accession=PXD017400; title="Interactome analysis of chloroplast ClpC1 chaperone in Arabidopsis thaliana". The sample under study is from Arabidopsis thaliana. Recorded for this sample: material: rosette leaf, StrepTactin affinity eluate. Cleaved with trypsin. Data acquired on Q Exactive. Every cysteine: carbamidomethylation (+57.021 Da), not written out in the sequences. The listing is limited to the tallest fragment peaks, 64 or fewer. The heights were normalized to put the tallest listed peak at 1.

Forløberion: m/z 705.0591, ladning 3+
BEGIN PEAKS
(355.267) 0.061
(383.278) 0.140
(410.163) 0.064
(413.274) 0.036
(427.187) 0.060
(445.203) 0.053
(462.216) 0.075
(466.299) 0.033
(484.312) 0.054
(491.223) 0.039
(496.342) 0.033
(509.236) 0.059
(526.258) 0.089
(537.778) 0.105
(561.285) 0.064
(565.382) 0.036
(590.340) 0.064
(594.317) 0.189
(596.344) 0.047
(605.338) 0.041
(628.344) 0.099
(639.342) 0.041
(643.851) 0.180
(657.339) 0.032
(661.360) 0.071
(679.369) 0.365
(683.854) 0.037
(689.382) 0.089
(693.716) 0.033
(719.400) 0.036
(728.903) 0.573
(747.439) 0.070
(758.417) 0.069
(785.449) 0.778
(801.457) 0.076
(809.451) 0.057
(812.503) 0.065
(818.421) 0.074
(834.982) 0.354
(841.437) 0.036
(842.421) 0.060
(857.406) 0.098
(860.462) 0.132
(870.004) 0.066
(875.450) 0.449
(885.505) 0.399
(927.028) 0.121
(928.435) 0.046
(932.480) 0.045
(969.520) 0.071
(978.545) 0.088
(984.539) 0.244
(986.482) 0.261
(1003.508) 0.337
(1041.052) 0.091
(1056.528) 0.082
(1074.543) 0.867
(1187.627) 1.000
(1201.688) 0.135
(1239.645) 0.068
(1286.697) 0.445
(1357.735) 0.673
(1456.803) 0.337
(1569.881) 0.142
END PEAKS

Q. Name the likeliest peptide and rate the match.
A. GTGQTVIVAVLAQGEKVDEAK
Probability: 0.99

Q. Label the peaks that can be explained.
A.
| m/z | ion |
|---|---|
| 413.274 | internal TVIV |
| 445.203 | b5 |
| 462.216 | y4 |
| 526.258 | b6-H2O |
| 537.778 | y10++ |
| 561.285 | y5 |
| 594.317 | y11++ |
| 639.342 | b7-H2O |
| 643.851 | y12++ |
| 679.369 | y13++ |
| 689.382 | y6 |
| 728.903 | y14++ |
| 785.449 | y15++ |
| 809.451 | b9-H2O |
| 818.421 | y7 |
| 834.982 | y16++ |
| 875.450 | y8 |
| 885.505 | y17++ |
| 969.520 | y19-NH3++ |
| 986.482 | y9-NH3 |
| 1003.508 | y9 |
| 1056.528 | y10-H2O |
| 1074.543 | y10 |
| 1187.627 | y11 |
| 1286.697 | y12 |
| 1357.735 | y13 |
| 1456.803 | y14 |
| 1569.881 | y15 |

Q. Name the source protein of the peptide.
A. Large ribosomal subunit protein uL1c (RPL1, Q9LY66), residues 176 to 196; the same sequence is also encoded elsewhere (other genes: 3).